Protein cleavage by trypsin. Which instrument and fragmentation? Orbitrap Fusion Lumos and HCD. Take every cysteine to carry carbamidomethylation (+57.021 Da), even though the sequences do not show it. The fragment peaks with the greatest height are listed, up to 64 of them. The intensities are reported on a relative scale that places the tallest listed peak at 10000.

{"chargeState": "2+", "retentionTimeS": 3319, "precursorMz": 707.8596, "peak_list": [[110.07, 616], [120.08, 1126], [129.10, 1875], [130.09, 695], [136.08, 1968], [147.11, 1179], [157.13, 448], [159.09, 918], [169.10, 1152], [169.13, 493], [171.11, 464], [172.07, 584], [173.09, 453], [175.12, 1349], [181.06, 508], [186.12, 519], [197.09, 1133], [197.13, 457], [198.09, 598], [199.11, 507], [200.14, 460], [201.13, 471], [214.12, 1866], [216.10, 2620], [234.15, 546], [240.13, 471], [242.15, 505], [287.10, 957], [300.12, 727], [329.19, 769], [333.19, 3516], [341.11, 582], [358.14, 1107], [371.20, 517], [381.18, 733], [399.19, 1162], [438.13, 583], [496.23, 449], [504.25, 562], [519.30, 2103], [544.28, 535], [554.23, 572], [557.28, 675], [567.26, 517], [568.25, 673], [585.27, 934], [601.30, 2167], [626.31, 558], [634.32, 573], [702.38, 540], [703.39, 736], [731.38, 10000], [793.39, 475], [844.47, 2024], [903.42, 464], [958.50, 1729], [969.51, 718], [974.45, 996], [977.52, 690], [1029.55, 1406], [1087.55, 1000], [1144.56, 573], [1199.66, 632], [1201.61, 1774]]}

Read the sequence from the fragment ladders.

For the precursor at m/z 707.8596 in charge state 2+, the neutral mass is 1413.705 Da.

y ions in order from the C-terminus, measured from water plus a proton (19.018):
y1 147.11: +128.09 = K
y2 333.19: +186.08 = W
y4 519.30: +186.11 = possibly S + V (order not shown)
y5 634.32: +115.02 = D
y6 731.38: +97.06 = P
y7 844.47: +113.09 = L/I
y8 958.50: +114.03 = N
y9 1029.55: +71.05 = A
y10 1144.56: +115.01 = D
Delta (MH+ - last y): 270.15 = possibly N + R (order not shown)

Reading, N- to C-terminus: [270.15]DANLPD[186.11]WK (unresolved stretches are given as masses). Any L could be I.

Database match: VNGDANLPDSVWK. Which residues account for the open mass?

270.15: VNG, 270.133 by calculation
186.11: SV, 186.100 by calculation
Its calculated mass is 1413.689 Da, and the precursor gives 1413.705.

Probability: 0.99
Assignments:
731.38 y6
333.19 y2
601.30 y11(2+)
519.30 y4
844.47 y7
129.10 y1-18
214.12 b2
1201.61 y11
958.50 y8
1029.55 y9
147.11 y1
399.19 PDSV internal
197.09 b2-17
358.14 NGDA internal
287.10 NGD internal
585.27 PDSVW internal
159.09 Imm-W
300.12 PDS internal
130.09 y1-17
172.07 NG internal
634.32 y5
1144.56 y10
554.23 b6-17
186.12 a2
Probably co-isolated: SQILATEEFYSK, charge 2, m/z 708.36; its peaks: b2 216.10, y2 234.15, b3 329.19, y4 544.28, y7 903.42, y8 974.45, y9 1087.55